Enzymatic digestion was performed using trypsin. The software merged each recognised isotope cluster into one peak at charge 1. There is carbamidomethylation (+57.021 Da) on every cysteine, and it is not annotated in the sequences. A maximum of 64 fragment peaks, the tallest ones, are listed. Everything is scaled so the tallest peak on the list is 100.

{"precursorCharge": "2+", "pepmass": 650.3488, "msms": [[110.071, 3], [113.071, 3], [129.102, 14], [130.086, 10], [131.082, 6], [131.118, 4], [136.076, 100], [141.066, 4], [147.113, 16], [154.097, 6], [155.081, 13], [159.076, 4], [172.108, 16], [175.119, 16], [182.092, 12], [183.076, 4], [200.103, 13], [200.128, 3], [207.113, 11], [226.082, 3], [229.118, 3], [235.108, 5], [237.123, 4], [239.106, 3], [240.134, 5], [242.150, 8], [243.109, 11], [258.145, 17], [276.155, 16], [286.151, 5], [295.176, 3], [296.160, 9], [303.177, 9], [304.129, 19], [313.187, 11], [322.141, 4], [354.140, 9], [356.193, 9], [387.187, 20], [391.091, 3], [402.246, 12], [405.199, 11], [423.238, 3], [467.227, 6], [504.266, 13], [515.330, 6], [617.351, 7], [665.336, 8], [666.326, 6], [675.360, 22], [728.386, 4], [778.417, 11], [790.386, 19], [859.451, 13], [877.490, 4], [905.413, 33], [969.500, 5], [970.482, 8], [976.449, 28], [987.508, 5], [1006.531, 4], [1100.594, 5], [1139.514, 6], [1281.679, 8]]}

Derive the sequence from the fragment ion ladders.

Precursor m/z 650.3488 at 2+ works out to 1298.683 Da neutral mass.

The y series goes from the C-terminus, and its starting value is water plus a proton (19.018):
y1 147.113: +128.095 = K
y2 276.155: +129.042 = E
y3 405.199: +129.044 = E
y4 504.266: +99.067 = V
y5 617.351: +113.085 = L/I
y7 859.451: +242.100 = perhaps N + Q (order unknown)
y8 987.508: +128.057 = Q
y9 1100.594: +113.086 = L/I
From the last y ion up to MH+: 199.10 = perhaps A + Q (order unknown)

b series from the N-terminal end, starting value H+ (1.007):
b2 200.103: +199.096 = perhaps A + Q (order unknown)
b3 313.187: +113.084 = L/I

Reading, N- to C-terminus: [199.096]LQ[242.100]LVEEK (unresolved stretches are given as masses). Read L as L or I.

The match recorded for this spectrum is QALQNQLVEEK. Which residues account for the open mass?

199.096: QA, 199.096 by calculation
242.100: NQ, 242.102 by calculation
The peptide's calculated mass is 1298.683 Da.

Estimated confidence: 0.99
Fragment annotation: 129.102 [y1-18], 130.086 [y1-17], 147.113 [y1], 172.108 [a2], 182.092 [b2-18], 183.076 [b2-17], 200.103 [b2], 258.145 [y2-18], 276.155 [y2], 295.176 [b3-18], 296.160 [b3-17], 313.187 [b3], 356.193 [internal-LQN], 387.187 [y3-18], 405.199 [y3], 423.238 [b4-18], 504.266 [y4], 617.351 [y5], 665.336 [b6-18], 666.326 [b6-17], 728.386 [y6-17], 778.417 [b7-18], 859.451 [y7], 877.490 [b8-18], 969.500 [y8-18], 970.482 [y8-17], 987.508 [y8], 1006.531 [b9-18], 1100.594 [y9]